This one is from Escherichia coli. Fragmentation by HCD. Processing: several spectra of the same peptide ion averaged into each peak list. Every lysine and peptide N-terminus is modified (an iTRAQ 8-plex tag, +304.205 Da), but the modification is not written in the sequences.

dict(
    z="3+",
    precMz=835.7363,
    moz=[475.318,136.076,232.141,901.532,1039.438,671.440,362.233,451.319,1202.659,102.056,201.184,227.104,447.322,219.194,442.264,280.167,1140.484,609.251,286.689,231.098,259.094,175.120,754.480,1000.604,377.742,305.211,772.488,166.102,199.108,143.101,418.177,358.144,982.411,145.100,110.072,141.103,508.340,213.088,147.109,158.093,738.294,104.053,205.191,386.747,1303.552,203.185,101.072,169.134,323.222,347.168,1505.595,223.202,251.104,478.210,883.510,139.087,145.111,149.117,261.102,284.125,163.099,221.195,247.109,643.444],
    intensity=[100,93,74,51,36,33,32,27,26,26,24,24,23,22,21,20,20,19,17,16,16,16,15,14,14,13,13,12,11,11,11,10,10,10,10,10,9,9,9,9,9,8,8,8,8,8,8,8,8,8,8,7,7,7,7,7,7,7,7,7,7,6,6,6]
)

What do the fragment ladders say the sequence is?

The 3+ precursor ion, m/z 835.7363, has neutral mass 2504.187 Da.

With water plus a proton (19.018) as the starting point, the y ladder from the C-terminus reads:
y1 175.120: +156.102 = R
y2 232.141: +57.021 = G
y3 347.168: +115.027 = D
y4 478.210: +131.042 = M
y5 609.251: +131.041 = M
y6 738.294: +129.043 = E
y8 982.411: +244.117 = a gap, perhaps F + P, or L/I + M
y9 1039.438: +57.027 = G
y10 1140.484: +101.046 = T
y11 1303.552: +163.068 = Y
y13 1505.595: +202.043 = a gap, perhaps D + S
The whole peptide (MH+) lies 999.60 above the last y ion, matching an unread stretch

b ions in order from the N-terminus, measured from a proton (1.007):
b1 362.233: +361.226 = G with the terminal +304.21
b2 475.318: +113.085 = L/I
b4 671.440: +196.122 = a gap, perhaps P + V
b5 772.488: +101.048 = T
b6 901.532: +129.044 = E
b7 1000.604: +99.072 = V
b9 1202.659: +202.055 = a gap, perhaps D + S

Reading, N- to C-terminus: GL[196.122 Da]TEV[202.055 Da]YTG[244.117 Da]EMMDGR (unresolved stretches are given as masses). Mass does not tell L from I, so L stands for either.

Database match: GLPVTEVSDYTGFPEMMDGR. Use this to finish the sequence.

PV weighs 196.121, for the gap of 196.122.
SD weighs 202.059, for the gap of 202.055.
FP weighs 244.121, for the gap of 244.117.
The whole peptide comes to 2504.187 Da, against 2504.187 measured.

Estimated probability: 0.99
Ion assignments:
175.120 y1 +R
232.141 y2 +G
347.168 y3 +D
478.210 y4 +M
609.251 y5 +M
738.294 y6 +E
418.177 y7++ +P
982.411 y8 +F
1039.438 y9 +G
1140.484 y10 +T
1303.552 y11 +Y
1505.595 y13 +SD
362.233 b1 +G
475.318 b2 +L
671.440 b4 +PV
772.488 b5 +T
901.532 b6 +E
1000.604 b7 +V
1202.659 b9 +SD
158.093 y1-NH3
231.098 y4-NH3++
754.480 b5-H2O
447.322 a2
643.444 a4
199.108 internal-PE-CO
227.104 internal-PE
358.144 internal-PEM
102.056 immonium E
104.053 immonium M
136.076 immonium Y
305.211 tag ion